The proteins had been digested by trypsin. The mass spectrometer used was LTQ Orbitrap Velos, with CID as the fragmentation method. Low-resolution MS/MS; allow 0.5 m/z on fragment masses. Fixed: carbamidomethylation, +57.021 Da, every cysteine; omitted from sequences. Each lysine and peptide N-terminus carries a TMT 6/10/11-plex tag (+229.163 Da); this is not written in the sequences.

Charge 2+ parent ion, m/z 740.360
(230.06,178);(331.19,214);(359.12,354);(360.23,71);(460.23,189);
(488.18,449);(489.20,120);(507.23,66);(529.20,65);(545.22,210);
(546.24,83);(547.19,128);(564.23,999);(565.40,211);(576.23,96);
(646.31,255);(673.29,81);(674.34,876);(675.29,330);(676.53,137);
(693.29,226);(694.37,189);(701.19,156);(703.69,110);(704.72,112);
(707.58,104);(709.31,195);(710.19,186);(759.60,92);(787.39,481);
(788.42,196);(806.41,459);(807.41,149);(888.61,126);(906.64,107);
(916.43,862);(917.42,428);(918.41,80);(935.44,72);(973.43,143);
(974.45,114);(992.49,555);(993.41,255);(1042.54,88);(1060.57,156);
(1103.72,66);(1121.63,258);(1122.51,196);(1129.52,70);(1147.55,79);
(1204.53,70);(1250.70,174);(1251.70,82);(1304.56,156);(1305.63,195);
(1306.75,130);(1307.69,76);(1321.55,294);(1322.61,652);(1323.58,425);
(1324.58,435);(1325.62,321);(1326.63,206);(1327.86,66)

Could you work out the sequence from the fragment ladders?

The precursor has m/z 740.360 and charge 2+, which gives a neutral mass of 1478.705 Da.

y series, C-terminal residue first, counted from water plus a proton (19.018):
y ion 507.23: +488.21 = a gap consistent with K(+229.16) + M
y ion 564.23: +57.00 = G
y ion 693.29: +129.06 = E
y ion 806.41: +113.12 = L/I
y ion 935.44: +129.03 = E
y ion 992.49: +57.05 = G
y ion 1121.63: +129.14 = E
End of the y ladder to MH+: 358.08 = E with the terminal +229.16

Stepping through the b ions from the N-terminus, beginning from a proton (1.007):
b1 359.12: +358.11 = E with the terminal +229.16
b2 488.18: +129.06 = E
b3 545.22: +57.04 = G
b4 674.34: +129.12 = E
b5 787.39: +113.05 = L/I
b6 916.43: +129.04 = E
b7 973.43: +57.00 = G
b8 1060.57: +87.14 = S
b9 1147.55: +86.98 = S
b10 1204.53: +56.98 = G
b11 1305.63: +101.10 = T
The gap from the last b ion to the whole peptide (MH+, less water) is 156.07, which corresponds to R

Answer: the peptide is EEGEIEGSSGTR, with calculated mass 1478.705 Da. Note that the steps do not separate L from I.

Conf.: 0.99
Peak labels: [(331.19, "a1"), (359.12, "b1"), (360.23, "b1+i"), (460.23, "a2"), (488.18, "b2"), (507.23, "y5"), (545.22, "b3"), (547.19, "y6-17"), (564.23, "y6"), (565.40, "y6+i"), (646.31, "a4"), (674.34, "b4"), (675.29, "b4+i"), (693.29, "y7"), (787.39, "b5"), (806.41, "y8"), (807.41, "y8+i"), (916.43, "b6"), (917.42, "b6+i"), (935.44, "y9"), (973.43, "b7"), (992.49, "y10"), (993.41, "y10+i"), (1042.54, "b8-18"), (1060.57, "b8"), (1121.63, "y11"), (1122.51, "y11+i"), (1129.52, "b9-18"), (1147.55, "b9"), (1204.53, "b10"), (1305.63, "b11"), (1306.75, "b11+i")]